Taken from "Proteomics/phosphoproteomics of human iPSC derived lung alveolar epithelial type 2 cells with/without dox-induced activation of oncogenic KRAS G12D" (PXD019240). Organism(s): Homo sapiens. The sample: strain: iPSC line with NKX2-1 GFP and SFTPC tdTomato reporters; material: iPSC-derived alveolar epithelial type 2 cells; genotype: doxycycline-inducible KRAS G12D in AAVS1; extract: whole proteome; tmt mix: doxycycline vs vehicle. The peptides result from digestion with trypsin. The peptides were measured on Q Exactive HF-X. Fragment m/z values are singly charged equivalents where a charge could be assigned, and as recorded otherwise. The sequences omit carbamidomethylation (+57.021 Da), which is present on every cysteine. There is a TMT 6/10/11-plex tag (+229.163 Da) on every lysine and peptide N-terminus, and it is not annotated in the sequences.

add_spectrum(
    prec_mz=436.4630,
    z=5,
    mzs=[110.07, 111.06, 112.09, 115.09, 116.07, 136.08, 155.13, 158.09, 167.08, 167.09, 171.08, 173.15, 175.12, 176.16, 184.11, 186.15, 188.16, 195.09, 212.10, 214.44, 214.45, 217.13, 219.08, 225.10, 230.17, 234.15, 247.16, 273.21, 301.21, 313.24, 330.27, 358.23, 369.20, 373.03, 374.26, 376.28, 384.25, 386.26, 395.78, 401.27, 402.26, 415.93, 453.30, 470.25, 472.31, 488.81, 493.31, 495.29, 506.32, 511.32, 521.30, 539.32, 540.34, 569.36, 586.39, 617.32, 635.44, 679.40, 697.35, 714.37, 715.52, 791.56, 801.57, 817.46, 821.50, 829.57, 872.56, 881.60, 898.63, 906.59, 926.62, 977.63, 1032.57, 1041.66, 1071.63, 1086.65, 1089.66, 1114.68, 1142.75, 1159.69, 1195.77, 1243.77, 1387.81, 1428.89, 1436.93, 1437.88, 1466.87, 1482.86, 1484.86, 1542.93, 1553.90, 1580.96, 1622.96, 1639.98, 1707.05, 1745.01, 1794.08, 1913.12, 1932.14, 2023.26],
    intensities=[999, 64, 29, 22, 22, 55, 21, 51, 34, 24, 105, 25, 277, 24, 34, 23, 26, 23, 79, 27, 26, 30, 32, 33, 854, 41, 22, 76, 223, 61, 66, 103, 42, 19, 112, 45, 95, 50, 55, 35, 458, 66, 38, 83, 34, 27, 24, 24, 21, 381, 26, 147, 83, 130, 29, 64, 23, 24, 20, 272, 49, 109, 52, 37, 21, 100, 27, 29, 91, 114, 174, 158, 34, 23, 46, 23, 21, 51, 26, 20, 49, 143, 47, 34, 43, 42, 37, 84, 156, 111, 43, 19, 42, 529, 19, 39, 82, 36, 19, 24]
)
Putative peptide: ATHPNKKPFTGHR
How sure: firm, 99%
Competing matches: nothing close
Molecular formula: C90[13C]12H163N26[15N]3O23; Matched intensity: 64%; Backbone bonds with an ion: 11 of 12; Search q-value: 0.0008; Order not shown by the fragments: G11-H12
Identified fragments: 175.12 -> y1, 369.20 -> y3, 470.25 -> y4, 617.32 -> y5, 714.37 -> y6, 1071.63 -> y7, 1428.89 -> y8, 1542.93 -> y9, 1639.98 -> y10, 301.21 -> b1, 402.26 -> b2, 539.32 -> b3, 158.09 -> y1-NH3, 697.35 -> y6-NH3, 1622.96 -> y10-NH3, 384.25 -> b2-H2O, 521.30 -> b3-H2O, 1089.66 -> b6-H2O, 273.21 -> a1, 374.26 -> a2, 511.32 -> a3, 167.09 -> int. GH-CO, 184.11 -> int. PN-CO, 195.09 -> int. GH, 212.10 -> int. PN, 472.31 -> int. NK, 569.36 -> int. PNK, 715.52 -> int. KK, 829.57 -> int. NKK, 926.62 -> int. PNKK, 110.07 -> imm. H, 112.09 -> imm. R-NH3, 230.17 -> cleaved tag